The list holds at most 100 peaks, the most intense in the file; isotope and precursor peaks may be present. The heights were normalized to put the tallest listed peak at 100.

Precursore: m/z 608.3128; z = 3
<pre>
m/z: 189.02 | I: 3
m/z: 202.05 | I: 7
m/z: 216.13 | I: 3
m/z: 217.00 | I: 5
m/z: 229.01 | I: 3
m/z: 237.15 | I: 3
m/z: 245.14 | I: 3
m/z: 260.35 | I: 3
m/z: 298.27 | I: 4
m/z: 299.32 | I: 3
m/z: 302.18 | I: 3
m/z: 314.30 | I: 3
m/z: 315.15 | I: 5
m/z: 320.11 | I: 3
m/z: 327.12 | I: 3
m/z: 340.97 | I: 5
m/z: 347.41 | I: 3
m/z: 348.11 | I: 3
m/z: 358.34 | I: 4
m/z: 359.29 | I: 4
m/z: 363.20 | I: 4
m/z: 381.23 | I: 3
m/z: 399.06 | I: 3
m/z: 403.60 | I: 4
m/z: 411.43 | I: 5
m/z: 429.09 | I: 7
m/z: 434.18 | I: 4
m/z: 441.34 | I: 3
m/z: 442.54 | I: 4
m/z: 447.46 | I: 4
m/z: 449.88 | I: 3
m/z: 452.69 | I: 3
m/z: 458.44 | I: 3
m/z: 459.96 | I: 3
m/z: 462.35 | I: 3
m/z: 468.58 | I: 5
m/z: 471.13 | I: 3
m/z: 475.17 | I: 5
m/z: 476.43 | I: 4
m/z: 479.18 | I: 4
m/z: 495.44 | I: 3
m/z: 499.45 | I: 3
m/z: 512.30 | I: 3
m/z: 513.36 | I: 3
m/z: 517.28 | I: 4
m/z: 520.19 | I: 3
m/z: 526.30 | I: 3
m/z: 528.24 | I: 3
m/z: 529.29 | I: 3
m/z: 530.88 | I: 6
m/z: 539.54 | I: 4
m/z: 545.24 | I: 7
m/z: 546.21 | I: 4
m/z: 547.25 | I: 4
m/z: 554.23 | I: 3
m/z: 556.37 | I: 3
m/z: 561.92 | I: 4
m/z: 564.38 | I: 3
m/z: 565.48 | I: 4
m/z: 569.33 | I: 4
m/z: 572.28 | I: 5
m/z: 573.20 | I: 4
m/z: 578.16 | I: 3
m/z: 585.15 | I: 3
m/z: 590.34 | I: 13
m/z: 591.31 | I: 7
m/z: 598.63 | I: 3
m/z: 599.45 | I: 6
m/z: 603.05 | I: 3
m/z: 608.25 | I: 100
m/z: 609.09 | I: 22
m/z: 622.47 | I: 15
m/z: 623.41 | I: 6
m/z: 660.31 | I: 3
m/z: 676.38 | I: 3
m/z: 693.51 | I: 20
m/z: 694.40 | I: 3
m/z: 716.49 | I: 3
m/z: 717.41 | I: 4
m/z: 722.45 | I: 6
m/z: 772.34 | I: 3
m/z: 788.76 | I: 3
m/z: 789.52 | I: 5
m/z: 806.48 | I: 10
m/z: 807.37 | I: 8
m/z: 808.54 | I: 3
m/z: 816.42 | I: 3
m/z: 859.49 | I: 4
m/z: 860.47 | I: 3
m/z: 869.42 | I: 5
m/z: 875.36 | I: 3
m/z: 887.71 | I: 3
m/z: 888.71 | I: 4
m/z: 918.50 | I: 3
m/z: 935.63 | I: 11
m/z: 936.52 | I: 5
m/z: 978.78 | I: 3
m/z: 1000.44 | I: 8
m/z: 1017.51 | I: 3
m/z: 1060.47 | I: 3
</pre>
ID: SNLMVDEVELAFNTIK
How sure: high
PTMs: none
Elemental formula: C80H131N19O27S
Precursor mass error: -0.9 ppm
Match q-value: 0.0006
Neutral mass: 1821.917 Da
Order taken from the database: S1-N2, M4-V5, E7-V8, N13-T14, I15-K16
Matched peaks:
y2 260.35
y4 475.17
y5 622.47
y6 693.51
y7 806.48
y8 935.63
y8 2+ 468.58
b2 202.05
b3 315.15
b5 545.24
b6 660.31
b9 1017.51
y5 isotope 623.41
y6 isotope 694.40
y8 isotope 936.52

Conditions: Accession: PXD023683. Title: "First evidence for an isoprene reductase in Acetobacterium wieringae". Sample conditions: organism: enrichment culture (Acetobacterium wieringae and Comamonas sp.); material: cells; medium: H2/bicarbonate minimal medium; treatment: no isoprene; time: 10 days. Proteolytic enzyme: trypsin. Acquisition: HCD on Orbitrap Fusion Lumos. Fragment masses are of low resolution, good to about 0.5 m/z.